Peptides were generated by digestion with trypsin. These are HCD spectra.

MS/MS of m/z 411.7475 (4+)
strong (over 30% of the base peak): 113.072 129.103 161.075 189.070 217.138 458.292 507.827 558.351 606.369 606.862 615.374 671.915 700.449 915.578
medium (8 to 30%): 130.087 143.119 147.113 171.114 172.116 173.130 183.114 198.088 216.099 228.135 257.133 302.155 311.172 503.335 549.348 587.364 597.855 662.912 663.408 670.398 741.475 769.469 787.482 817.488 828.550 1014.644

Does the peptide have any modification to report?
No, there is none to report.

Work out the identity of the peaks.
147.113 [y1], 587.364 [y5], 700.449 [y6], 828.550 [y7], 915.578 [y8], 458.292 [y8(2+)], 1014.644 [y9], 507.827 [y9(2+)], 558.351 [y10(2+)], 615.374 [y11(2+)], 671.915 [y12(2+)], 171.114 [b2], 302.155 [b3], 129.103 [y1-18], 130.087 [y1-17], 549.348 [y10-18(2+)], 606.369 [y11-18(2+)], 606.862 [y11-17(2+)], 662.912 [y12-18(2+)], 663.408 [y12-17(2+)], 143.119 [a2], 161.075 [int GM-28], 189.070 [int GM], 198.088 [int NT-18], 216.099 [int NT], 228.135 [int LN]

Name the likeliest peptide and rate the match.
LGMLNTVSKIRGQVK [0.99]